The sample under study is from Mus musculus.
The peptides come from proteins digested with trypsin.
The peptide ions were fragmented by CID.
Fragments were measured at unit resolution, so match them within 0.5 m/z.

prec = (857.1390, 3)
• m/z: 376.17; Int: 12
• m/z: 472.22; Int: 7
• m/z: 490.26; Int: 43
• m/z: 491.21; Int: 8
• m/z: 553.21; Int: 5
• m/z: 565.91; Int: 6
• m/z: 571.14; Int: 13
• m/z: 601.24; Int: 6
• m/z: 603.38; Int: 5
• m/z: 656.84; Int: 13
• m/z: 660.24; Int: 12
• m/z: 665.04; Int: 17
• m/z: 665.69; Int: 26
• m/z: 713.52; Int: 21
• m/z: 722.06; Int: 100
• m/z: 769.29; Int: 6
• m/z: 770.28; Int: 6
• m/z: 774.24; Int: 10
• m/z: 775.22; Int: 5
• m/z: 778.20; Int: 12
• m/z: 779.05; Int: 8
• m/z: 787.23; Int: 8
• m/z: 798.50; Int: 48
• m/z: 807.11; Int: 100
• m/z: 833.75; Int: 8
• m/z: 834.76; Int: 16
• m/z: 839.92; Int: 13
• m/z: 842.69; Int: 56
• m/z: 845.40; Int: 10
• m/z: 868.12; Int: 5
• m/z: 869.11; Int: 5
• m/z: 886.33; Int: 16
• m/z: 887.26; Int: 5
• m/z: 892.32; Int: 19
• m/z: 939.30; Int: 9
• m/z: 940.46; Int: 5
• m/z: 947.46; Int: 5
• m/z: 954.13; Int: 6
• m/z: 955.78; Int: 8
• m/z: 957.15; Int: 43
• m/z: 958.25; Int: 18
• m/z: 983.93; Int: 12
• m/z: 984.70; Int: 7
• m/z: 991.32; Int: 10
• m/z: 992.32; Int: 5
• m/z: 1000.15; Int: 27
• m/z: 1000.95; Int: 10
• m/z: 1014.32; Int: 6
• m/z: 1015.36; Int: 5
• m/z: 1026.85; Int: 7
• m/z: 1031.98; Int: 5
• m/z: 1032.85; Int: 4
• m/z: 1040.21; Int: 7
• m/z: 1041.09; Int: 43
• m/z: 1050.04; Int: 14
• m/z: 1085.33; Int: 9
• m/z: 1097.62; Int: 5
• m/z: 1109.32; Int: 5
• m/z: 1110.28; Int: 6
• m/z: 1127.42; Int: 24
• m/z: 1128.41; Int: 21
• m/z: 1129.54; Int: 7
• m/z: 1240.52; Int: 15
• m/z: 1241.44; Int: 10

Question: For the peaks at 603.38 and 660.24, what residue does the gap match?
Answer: Here the gap is 56.86, a match for glycine (G) with its residue mass of 57.02.

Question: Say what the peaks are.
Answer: 807.11 is y13 2+, 722.06 is y11 2+, 842.69 is y14 2+, 490.26 is y2, 1000.15 is y17 2+, 1127.42 is b12, 1128.41 is b12 M+1, 892.32 is y15 2+, 886.33 is b9, 834.76 is b17 2+, 1240.52 is b13, 1050.04 is y18 2+, 571.14 is b6, 983.93 is b20 2+, 660.24 is y4, 376.17 is y1, 778.20 is y12 2+ or b16 2+, 774.24 is y5, 1241.44 is b13 M+1, 1085.33 is y19 2+, 939.30 is b10-H2O, 491.21 is y2 M+1, 787.23 is b8, 601.24 is y9 2+, 565.91 is y8 2+, 1014.32 is b11, 553.21 is b6-H2O, 775.22 is y5 M+1, 1097.62 is b22 2+, 603.38 is y3, 940.46 is b10-H2O M+1, 887.26 is b9 M+1

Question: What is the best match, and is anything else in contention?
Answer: ASELAVSEVAGLLQADLQNGLNK[+229.1629]
Est. probability: 0.99

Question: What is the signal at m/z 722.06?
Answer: m/z 722.06 is y11 2+: the last 11 residues (LQADLQNGLNK), charge 2+.

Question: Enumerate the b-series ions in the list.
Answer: b6, b8, b9, b11, b12, b13, b17, b20 and b22.

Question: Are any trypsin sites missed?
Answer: There are none.